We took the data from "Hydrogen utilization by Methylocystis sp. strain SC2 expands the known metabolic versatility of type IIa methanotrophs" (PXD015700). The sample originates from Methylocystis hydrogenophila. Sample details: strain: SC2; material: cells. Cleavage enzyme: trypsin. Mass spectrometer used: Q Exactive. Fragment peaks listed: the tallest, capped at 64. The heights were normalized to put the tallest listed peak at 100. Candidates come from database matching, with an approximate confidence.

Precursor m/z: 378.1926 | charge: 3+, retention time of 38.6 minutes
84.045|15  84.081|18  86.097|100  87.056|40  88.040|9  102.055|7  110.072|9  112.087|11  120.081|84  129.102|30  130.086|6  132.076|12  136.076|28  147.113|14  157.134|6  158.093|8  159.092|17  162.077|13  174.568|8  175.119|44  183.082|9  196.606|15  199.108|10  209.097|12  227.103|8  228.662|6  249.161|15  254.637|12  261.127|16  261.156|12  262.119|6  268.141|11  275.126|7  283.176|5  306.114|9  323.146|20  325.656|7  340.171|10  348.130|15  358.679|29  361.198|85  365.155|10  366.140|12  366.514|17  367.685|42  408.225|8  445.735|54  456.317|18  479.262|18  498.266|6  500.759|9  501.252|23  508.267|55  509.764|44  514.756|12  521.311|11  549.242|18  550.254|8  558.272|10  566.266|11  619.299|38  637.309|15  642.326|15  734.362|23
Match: NQRPEFWR, 99%
Precursor error: -1.2 ppm
Intensity explained: 53%
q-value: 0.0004
Observed mass: 1131.556 Da
Peak annotations: {"imm(E-H2O)": 84.045, "a1": 87.056, "imm(E)": 102.055, "imm(R-NH3)": 112.087, "imm(F)": 120.081, "y1-NH3": 158.093, "imm(W)": 159.092, "y1": 175.119, "int(PE-CO)": 199.108, "int(PE)": 227.103, "y3(2+)": 254.637, "y5-H2O(2+)": 358.679, "y2": 361.198, "y5(2+)": 367.685, "y6(2+)": 445.735, "y7-H2O(2+)": 500.759, "y7-NH3(2+)": 501.252, "y3": 508.267, "y7(2+)": 509.764, "y4-H2O": 619.299, "y4": 637.309, "y5": 734.362}